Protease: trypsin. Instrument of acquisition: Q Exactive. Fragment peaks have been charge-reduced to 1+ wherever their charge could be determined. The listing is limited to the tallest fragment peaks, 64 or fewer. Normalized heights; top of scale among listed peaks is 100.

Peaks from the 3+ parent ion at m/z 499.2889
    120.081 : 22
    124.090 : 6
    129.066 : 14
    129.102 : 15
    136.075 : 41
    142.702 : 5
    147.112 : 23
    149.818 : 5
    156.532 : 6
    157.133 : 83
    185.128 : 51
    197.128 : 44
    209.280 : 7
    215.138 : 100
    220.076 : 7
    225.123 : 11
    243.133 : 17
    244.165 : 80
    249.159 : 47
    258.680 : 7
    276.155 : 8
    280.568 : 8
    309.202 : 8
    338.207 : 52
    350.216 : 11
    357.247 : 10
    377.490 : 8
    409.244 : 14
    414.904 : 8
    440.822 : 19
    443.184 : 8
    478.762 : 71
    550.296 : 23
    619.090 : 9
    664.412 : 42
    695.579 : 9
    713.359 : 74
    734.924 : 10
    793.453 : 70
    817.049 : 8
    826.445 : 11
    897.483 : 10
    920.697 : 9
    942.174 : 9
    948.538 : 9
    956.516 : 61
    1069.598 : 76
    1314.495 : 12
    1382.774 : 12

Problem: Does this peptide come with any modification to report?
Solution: No, there is none to report.

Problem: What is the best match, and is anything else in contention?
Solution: EILALYEAHVLPK
Probability correct: 99%

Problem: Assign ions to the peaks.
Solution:
- y1-H2O, 129.102
- imm Y, 136.075
- y1, 147.112
- internal-LA-CO, 157.133
- internal-LA, 185.128
- a2, 215.138
- b2-H2O, 225.123
- b2, 243.133
- y2, 244.165
- b3-H2O, 338.207
- internal-HVL, 350.216
- y3, 357.247
- b4-H2O, 409.244
- y8^2, 478.762
- y6, 664.412
- y7, 793.453
- y8, 956.516
- y9, 1069.598